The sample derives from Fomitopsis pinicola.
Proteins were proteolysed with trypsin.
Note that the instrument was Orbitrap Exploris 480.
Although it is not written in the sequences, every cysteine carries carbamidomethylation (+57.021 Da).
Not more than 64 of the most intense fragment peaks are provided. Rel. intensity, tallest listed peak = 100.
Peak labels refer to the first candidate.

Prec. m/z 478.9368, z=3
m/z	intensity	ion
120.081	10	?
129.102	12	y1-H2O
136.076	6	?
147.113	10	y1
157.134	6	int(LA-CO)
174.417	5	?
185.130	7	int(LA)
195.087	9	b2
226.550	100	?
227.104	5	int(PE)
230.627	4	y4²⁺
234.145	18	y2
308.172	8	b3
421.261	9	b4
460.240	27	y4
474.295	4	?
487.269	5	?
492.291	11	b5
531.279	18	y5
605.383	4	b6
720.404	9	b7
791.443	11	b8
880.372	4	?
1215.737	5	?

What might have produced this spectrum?
1) GHLLALDALAPESK | 99%

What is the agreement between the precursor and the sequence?
By calculation the m/z is 478.9366, which means an error of +0.5 ppm.